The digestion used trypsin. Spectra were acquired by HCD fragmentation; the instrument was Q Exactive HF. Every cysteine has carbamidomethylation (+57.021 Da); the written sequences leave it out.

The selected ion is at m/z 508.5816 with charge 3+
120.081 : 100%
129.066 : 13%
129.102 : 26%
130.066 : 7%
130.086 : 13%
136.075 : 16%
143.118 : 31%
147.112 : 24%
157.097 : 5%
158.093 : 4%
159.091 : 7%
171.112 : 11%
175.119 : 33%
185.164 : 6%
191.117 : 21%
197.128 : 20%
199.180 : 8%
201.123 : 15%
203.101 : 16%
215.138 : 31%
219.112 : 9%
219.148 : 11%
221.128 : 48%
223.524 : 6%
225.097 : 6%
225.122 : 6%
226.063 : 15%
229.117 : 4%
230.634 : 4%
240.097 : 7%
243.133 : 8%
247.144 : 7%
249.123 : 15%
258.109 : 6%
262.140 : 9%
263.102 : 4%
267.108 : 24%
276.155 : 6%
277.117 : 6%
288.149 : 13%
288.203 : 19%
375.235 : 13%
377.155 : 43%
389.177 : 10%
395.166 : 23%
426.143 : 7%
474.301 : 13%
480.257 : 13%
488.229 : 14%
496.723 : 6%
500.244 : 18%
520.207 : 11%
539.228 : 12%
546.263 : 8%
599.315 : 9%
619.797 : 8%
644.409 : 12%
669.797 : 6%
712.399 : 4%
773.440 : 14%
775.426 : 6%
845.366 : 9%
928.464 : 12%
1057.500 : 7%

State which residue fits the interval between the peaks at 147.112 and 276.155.
Gap 129.043: glutamate (E), residue mass 129.043.

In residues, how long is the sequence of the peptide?
Residue count: 13.

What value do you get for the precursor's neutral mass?
Applying (m/z − 1.00728) × 3 yields 1522.723 Da.

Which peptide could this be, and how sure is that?
TFAFESELVSHEK, 0.99

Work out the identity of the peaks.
{"immonium F": 120.081, "a2": 221.128, "y1-H2O": 129.102, "y1": 147.112, "y4": 500.244, "b2": 249.123, "y1-NH3": 130.086, "y8": 928.464, "y5": 599.315, "y9": 1057.500, "y2-NH3^2+": 130.066, "y2": 276.155, "y6": 712.399}

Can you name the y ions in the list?
y1, y2, y4, y5, y6, y8 and y9.

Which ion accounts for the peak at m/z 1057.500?
For m/z 1057.500, the assignment is y9: the last 9 residues (ESELVSHEK), charge 1+.

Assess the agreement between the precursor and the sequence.
m/z calculated: 508.5841. Resulting error: -4.9 ppm.